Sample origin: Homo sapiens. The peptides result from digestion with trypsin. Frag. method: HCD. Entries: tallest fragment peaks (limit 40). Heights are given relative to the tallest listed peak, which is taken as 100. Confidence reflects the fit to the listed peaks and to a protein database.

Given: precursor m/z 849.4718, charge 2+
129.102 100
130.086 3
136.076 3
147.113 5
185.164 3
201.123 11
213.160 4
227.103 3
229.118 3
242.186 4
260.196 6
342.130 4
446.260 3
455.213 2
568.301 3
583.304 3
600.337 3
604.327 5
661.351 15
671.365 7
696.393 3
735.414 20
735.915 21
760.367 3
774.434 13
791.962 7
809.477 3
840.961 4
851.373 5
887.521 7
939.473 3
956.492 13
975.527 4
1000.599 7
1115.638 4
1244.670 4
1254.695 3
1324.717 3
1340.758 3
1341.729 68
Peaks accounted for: y1 = 147.113; y2 = 260.196; y4 = 446.260; y6 = 604.327; y7 = 661.351; y8 = 774.434; y9 = 887.521; y10 = 1000.599; y11 = 1115.638; y12 = 1244.670; y13 = 1341.729; y13^2 = 671.365; y14^2 = 735.414; y15^2 = 791.962; b2 = 229.118; b5 = 583.304; y1-H2O = 129.102; y1-NH3 = 130.086; y2-H2O = 242.186; a2 = 201.123; parent-NH3^2 = 840.961; internal PE = 227.103; internal PEN[+0.9840] = 342.130; internal PEN[+0.9840]L = 455.213; internal PEN[+0.9840]LL = 568.301; y14^2 M+1 = 735.915
Interpretation: DIKPEN[+0.9840]LLLGSAGELK
P(correct): 0.99
Elemental formula: C75H128N18O26
Theoretical neutral mass: 1696.9247 Da
Precursor error: +2.5 ppm
Intensity explained: 86%
Cleavages seen: 13 of 15
Organism: Homo sapiens
Measured neutral mass: 1696.929 Da